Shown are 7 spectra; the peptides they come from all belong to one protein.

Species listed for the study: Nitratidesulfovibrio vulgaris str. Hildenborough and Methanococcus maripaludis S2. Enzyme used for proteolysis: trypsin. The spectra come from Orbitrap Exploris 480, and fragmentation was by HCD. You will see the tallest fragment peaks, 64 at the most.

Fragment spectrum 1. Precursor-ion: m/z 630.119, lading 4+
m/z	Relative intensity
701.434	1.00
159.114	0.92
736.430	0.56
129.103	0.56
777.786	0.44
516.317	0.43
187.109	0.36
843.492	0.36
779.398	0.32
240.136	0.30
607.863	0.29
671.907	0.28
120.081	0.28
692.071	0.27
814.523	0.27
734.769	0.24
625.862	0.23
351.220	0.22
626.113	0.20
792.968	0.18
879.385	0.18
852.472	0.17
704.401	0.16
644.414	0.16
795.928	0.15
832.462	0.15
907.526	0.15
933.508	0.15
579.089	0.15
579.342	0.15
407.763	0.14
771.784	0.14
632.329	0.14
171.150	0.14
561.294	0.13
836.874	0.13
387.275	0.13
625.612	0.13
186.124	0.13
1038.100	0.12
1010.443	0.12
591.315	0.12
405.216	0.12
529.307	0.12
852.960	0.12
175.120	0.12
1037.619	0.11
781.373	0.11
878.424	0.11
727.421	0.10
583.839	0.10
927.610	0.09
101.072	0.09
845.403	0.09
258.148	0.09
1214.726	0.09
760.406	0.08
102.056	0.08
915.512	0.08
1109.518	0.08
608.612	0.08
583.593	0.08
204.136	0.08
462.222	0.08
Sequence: SVEKFIQTIEKSEALIGKEVLR
P(correct): 99%
Marked peaks:
701.43,y6
159.11,a2
736.43,y13(2+)
777.79,y20(3+)
516.32,y4
187.11,b2
843.49,y15(2+)
240.14,int EK-H2O
607.86,y11(2+)
671.91,y12(2+)
120.08,immonium F
692.07,y18(3+)
814.52,y7
734.77,y19(3+)
625.86,precursor-NH3(4+)
351.22,y6(2+)
626.11,precursor-NH3(4+) isotope
792.97,y14(2+)
852.47,b15(2+)
704.40,b6
644.41,y5
795.93,b14(2+)
832.46,b7
907.53,y16(2+)
933.51,b8
407.76,y7(2+)
387.28,y3
625.61,precursor-H2O(4+)
186.12,int GK
591.32,b5
405.22,int EKF
175.12,y1
727.42,y13-H2O(2+)
583.84,y20(4+) isotope
927.61,y8
101.07,immonium Q
258.15,int EK
1214.73,y11
760.41,b13(2+)
102.06,immonium E
583.59,y20(4+)

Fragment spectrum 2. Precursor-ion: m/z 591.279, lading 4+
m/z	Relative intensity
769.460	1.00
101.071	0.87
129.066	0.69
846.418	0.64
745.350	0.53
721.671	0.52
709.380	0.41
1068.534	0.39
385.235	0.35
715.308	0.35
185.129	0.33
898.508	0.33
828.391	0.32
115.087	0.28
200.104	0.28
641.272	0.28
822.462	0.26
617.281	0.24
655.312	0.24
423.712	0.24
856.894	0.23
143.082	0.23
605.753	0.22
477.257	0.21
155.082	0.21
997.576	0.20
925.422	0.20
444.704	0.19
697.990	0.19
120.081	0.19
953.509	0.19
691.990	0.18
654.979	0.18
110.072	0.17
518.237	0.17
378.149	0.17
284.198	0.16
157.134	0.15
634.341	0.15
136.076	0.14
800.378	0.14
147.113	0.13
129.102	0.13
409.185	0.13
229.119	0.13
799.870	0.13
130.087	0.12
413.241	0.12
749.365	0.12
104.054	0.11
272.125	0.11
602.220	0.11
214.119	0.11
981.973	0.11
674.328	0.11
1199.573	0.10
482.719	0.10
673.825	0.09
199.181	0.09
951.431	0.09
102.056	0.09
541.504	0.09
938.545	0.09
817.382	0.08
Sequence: GAAAELHNHDFMDMIYRGWK
P(correct): 99%
Marked peaks:
101.07,a2
129.07,b2
745.35,y18(3+)
721.67,y17(3+)
709.38,y5
1068.53,y8
115.09,int AA-CO
200.10,b3
822.46,y6
617.28,y14(3+)
655.31,y15(3+) isotope
856.89,y13(2+)
143.08,int AA
477.26,y7(2+)
925.42,y14(2+)
697.99,y16(3+)
120.08,immonium F
953.51,y7
654.98,y15(3+)
110.07,immonium H
136.08,immonium Y
800.38,y12(2+) isotope
147.11,y1
129.10,y1-H2O
799.87,y12(2+)
130.09,y1-NH3
104.05,immonium M
272.13,int AAE
214.12,int AAA
674.33,y10(2+) isotope
1199.57,y9
673.83,y10(2+)
102.06,immonium E
541.50,y17(4+)
Further peaks fit a co-eluting peptide: LAVEPLEALAR (2+), giving b2 185.13, b3 284.20, b4 413.24, y7 769.46, y8 898.51, y9 997.58

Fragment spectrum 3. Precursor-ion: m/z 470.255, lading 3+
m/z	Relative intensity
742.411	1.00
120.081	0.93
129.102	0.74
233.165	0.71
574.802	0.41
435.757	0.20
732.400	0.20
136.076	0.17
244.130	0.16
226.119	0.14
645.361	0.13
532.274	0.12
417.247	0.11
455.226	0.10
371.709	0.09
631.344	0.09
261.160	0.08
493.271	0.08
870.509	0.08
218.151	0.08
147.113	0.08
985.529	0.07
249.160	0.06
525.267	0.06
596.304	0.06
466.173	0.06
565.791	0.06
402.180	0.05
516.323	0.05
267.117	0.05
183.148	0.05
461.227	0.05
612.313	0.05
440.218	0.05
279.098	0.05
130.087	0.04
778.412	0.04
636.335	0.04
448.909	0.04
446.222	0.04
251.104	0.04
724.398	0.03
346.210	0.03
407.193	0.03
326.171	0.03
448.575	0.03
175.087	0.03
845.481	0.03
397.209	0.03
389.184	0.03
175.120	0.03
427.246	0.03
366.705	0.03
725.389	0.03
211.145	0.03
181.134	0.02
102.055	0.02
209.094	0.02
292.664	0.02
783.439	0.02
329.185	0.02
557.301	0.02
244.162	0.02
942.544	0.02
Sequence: FIYDKPIDAQAK
P(correct): 99%
Marked peaks:
742.41,y7
120.08,immonium F
129.10,y1-H2O
233.17,a2
574.80,y10(2+)
435.76,y8(2+)
136.08,immonium Y
244.13,int DK
645.36,y6
532.27,y5
417.25,y4
371.71,y7(2+)
631.34,y11(2+)
261.16,b2
493.27,y9(2+)
870.51,y8
218.15,y2
147.11,y1
985.53,y9
525.27,int PIDAQ
596.30,b10(2+)
565.79,y10-H2O(2+)
183.15,int PI-CO
279.10,int YD
130.09,y1-NH3
251.10,int YD-CO
724.40,y7-H2O
346.21,y3
407.19,int YDK
326.17,int PID
397.21,int PIDA
427.25,y8-NH3(2+)
725.39,y7-NH3
211.15,int PI
329.19,y3-NH3
Further peaks fit a co-eluting peptide: M(ox)FGNPLSENVKR (3+), giving y1 175.12, b4 466.17, y4 516.32, y6 732.40, y7 845.48, y8 942.54

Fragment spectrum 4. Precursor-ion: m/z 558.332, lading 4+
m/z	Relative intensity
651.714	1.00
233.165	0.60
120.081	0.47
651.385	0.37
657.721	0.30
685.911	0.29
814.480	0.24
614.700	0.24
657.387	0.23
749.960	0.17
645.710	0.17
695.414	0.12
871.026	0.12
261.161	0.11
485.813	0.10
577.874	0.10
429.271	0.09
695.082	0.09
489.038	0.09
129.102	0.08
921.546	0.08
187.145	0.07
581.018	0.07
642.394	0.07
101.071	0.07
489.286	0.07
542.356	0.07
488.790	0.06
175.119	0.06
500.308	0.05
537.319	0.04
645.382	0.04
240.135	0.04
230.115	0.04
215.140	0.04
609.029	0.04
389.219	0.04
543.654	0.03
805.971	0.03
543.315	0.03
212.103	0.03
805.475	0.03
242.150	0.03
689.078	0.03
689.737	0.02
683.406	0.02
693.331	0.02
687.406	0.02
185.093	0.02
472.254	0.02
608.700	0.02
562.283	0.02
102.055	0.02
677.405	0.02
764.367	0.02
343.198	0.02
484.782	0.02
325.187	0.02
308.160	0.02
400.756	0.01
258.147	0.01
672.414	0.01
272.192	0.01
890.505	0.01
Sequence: FIQTIEKSEALIGKEVLRR
P(correct): 99%
Marked peaks:
233.17,a2
120.08,immonium F
657.72,y17(3+) isotope
685.91,y12(2+)
814.48,y14(2+)
614.70,y16(3+)
657.39,y17(3+)
749.96,y13(2+)
695.41,y18(3+) isotope
871.03,y15(2+)
261.16,b2
485.81,y8(2+)
577.87,y10(2+)
429.27,y7(2+)
695.08,y18(3+)
921.55,y16(2+)
187.15,int TI-CO
581.02,y15(3+)
642.39,y11(2+)
101.07,immonium Q
542.36,y9(2+)
175.12,y1
500.31,y13(3+)
240.14,int EK-H2O
230.12,int QT
215.14,int TI
389.22,b3
805.97,y14-NH3(2+)
212.10,int QT-H2O
805.48,y14-H2O(2+)
242.15,int IQ
472.25,b4-H2O
102.06,immonium E
677.41,y12-NH3(2+)
343.20,int IQT
325.19,int IQT-H2O
400.76,y6(2+)
258.15,int EK
672.41,y5
272.19,y4(2+)

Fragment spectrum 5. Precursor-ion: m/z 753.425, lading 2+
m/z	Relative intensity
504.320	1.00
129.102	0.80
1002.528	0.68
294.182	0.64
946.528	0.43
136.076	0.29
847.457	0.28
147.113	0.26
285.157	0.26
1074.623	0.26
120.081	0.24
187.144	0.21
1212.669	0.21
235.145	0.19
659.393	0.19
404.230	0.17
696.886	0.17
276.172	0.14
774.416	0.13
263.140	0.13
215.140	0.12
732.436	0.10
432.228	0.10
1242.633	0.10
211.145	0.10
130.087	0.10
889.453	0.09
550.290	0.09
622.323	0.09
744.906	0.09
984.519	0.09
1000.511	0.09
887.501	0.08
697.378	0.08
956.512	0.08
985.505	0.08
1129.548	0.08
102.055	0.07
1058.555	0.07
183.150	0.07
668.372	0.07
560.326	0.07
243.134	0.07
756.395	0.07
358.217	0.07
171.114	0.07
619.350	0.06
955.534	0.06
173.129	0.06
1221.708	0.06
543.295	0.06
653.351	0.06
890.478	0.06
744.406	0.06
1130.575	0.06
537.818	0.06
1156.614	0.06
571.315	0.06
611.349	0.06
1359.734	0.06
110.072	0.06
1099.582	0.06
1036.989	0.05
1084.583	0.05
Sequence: IGNFKVDLDPIFK
P(correct): 99%
Marked peaks:
504.32,y4
129.10,y1-H2O
1002.53,b9
294.18,y2
946.53,y8
847.46,y7
147.11,y1
285.16,b3
1074.62,y9
120.08,immonium F
1212.67,b11
659.39,b6
404.23,a4
696.89,y12(2+)
276.17,y2-H2O
774.42,b7
732.44,y6
432.23,b4
211.15,int PI
130.09,y1-NH3
550.29,b10(2+)
744.91,precursor-NH3(2+)
984.52,b9-H2O
887.50,b8
985.51,b9-NH3
183.15,int PI-CO
668.37,y11(2+)
560.33,b5
171.11,b2
619.35,y5
543.30,b5-NH3
537.82,y9(2+)
611.35,y10(2+)
1359.73,b12
1099.58,b10

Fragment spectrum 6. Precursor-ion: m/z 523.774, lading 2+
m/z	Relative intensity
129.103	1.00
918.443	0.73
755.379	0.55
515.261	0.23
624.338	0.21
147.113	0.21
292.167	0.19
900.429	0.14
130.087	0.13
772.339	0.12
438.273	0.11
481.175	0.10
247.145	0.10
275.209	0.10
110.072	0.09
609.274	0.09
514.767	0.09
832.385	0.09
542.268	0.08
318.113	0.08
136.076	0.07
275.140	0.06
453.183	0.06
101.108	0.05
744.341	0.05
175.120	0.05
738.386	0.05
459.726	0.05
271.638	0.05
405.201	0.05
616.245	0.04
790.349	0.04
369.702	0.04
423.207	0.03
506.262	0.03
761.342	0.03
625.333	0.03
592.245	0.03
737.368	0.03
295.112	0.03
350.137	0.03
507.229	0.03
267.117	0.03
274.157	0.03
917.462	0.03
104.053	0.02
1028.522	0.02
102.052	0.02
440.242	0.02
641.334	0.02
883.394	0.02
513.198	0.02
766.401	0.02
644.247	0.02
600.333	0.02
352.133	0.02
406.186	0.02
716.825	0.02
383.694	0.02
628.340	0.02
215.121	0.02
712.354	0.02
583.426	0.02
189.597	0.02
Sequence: KYMGEYKK
P(correct): 99%
Marked peaks:
129.10,y1-H2O
918.44,y7
755.38,y6
515.26,precursor-NH3(2+)
624.34,y5
147.11,y1
292.17,b2
900.43,b7
130.09,y1-NH3
772.34,b6
438.27,y3
481.18,int YMGE
275.21,y2
609.27,b5
514.77,precursor-H2O(2+)
318.11,int MGE
136.08,immonium Y
275.14,b2-NH3
101.11,a1
744.34,a6
459.73,y7(2+)
405.20,b3-H2O
423.21,b3
592.25,b5-NH3
737.37,y6-H2O
295.11,int YM
350.14,int GEY
267.12,int YM-CO
274.16,b2-H2O
104.05,immonium M
352.13,int YMG

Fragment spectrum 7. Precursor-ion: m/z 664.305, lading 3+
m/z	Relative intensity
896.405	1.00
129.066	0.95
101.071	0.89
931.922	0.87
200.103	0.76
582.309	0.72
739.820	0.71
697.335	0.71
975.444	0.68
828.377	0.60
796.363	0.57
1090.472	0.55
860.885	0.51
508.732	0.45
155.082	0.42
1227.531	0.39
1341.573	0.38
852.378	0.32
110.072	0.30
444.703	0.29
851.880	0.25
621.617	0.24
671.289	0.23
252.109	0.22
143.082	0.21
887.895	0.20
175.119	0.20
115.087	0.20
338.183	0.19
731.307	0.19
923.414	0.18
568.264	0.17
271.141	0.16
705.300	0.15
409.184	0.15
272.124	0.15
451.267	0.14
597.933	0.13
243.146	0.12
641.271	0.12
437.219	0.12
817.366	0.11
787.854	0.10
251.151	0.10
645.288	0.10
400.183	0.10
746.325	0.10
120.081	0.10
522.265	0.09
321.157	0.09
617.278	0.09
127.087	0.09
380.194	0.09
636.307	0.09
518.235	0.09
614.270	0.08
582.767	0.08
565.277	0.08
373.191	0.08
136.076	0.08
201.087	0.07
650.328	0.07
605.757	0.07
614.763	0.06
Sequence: GAAAELHNHDFMDMIYR
P(correct): 99%
Marked peaks:
896.41,y14(2+)
129.07,b2
101.07,a2
931.92,y15(2+)
200.10,b3
582.31,y4
739.82,y11(2+)
697.34,y5
975.44,y7
828.38,y6
796.36,y12(2+)
1090.47,y8
860.89,y13(2+)
508.73,b10(2+)
1227.53,y9
1341.57,y10
852.38,y13-NH3(2+)
110.07,immonium H
851.88,y13-H2O(2+)
621.62,y15(3+)
671.29,y10(2+)
252.11,int HN
143.08,int AA
887.90,y14-NH3(2+)
175.12,y1
115.09,int AA-CO
338.18,y2
731.31,y11-NH3(2+)
923.41,y15-NH3(2+)
271.14,b4
705.30,b13(2+)
272.12,int AAE
451.27,y3
597.93,y14(3+)
243.15,a4
787.85,y12-NH3(2+)
251.15,int LH
400.18,b5
120.08,immonium F
321.16,y2-NH3
380.19,int ELH
614.27,y9(2+)
565.28,y4-NH3
136.08,immonium Y
201.09,int AE
650.33,b7
605.76,y9-NH3(2+)

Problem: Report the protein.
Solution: DUF2193 domain-containing protein (MMP0961, Q6LYM9, Methanococcus maripaludis).

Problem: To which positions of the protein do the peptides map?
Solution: SVEKFIQTIEKSEALIGKEVLR (108-129), FIQTIEKSEALIGKEVLRR (112-130), FIYDKPIDAQAK (212-223), KYMGEYKK (237-244), GAAAELHNHDFMDMIYR (364-380), GAAAELHNHDFMDMIYRGWK (364-383), IGNFKVDLDPIFK (403-415).

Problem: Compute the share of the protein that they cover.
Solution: In residues: 76 of 499, or 15%.